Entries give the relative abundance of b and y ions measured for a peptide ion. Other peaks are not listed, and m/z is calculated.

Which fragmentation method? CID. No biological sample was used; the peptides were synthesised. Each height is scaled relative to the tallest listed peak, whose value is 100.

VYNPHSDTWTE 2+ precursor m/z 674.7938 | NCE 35
249.108|42 y(2)
263.139|18 b(2)
306.150|1 b(5)^2
377.182|20 b(3)
435.187|10 y(3)
438.180|1 y(7)^2
474.235|1 b(4)
486.707|1 y(8)^2
536.235|7 y(4)
543.728|13 y(9)^2
550.743|9 b(9)^2
601.267|99 b(10)^2
611.294|18 b(5)
625.260|21 y(10)^2
651.262|5 y(5)
698.326|6 b(6)
738.294|14 y(6)
813.353|14 b(7)
875.353|14 y(7)
914.400|26 b(8)
972.406|85 y(8)
1086.449|88 y(9)
1100.480|100 b(9)
1201.527|28 b(10)
1249.512|2 y(10)

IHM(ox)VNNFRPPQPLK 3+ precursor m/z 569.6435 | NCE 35
179.128|1 y(3)^2
243.158|1 y(4)^2
249.131|2 b(4)^2
251.150|24 b(2)
260.197|1 y(2)
306.152|1 b(5)^2
340.211|1 y(6)^2
357.250|6 y(3)
363.174|1 b(6)^2
398.186|4 b(3)
418.261|1 y(7)^2
485.308|5 y(4)
491.795|3 y(8)^2
497.254|4 b(4)
514.758|7 b(8)^2
548.817|85 y(9)^2
563.285|11 b(9)^2
582.361|1 y(5)
605.838|5 y(10)^2
611.297|2 b(5)
655.372|17 y(11)^2
675.840|21 b(11)^2
679.414|7 y(6)
724.367|6 b(12)^2
725.340|3 b(6)
728.890|100 y(12)^2
780.909|14 b(13)^2
797.420|3 y(13)^2
835.515|1 y(7)
872.408|1 b(7)
982.583|1 y(8)
1028.509|1 b(8)
1096.626|1 y(9)

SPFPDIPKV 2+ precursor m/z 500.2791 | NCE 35
185.092|9 b(2)
246.181|4 y(2)
286.176|1 y(5)^2
332.160|28 b(3)
334.703|9 y(6)^2
343.234|32 y(3)
408.237|100 y(7)^2
429.213|2 b(4)
441.740|8 b(8)^2
456.318|25 y(4)
456.763|25 y(8)^2
544.240|8 b(5)
571.345|5 y(5)
657.324|27 b(6)
668.398|73 y(6)
754.377|8 b(7)
815.466|22 y(7)
882.472|4 b(8)
912.519|1 y(8)

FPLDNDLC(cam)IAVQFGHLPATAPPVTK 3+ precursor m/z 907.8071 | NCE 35
271.171|1 y(5)^2
306.689|1 y(6)^2
347.229|1 y(3)
357.213|1 y(7)^2
358.213|1 b(3)
441.258|2 y(9)^2
444.282|3 y(4)
473.239|5 b(4)
497.800|1 y(10)^2
541.334|26 y(5)
566.330|3 y(11)^2
587.282|1 b(5)
594.840|1 y(12)^2
612.372|6 y(6)
668.375|4 y(13)^2
702.309|7 b(6)
713.419|4 y(7)
784.456|2 y(8)
815.393|3 b(7)
864.414|36 b(15)^2
881.509|100 y(9)
969.483|1 b(17)^2
975.424|2 b(8)
994.593|13 y(10)
1005.001|2 b(18)^2
1088.508|5 b(9)
1131.652|5 y(11)
1139.570|2 b(21)^2
1159.545|5 b(10)
1188.096|1 b(22)^2
1188.674|7 y(12)
1258.614|5 b(11)
1288.154|2 b(24)^2
1335.742|4 y(13)
1386.672|3 b(12)
1463.801|2 y(14)
1533.741|1 b(13)
1562.869|1 y(15)
1590.762|3 b(14)
1633.906|1 y(16)
1727.821|1 b(15)
1840.905|1 b(16)
1907.021|1 y(18)
1937.958|1 b(17)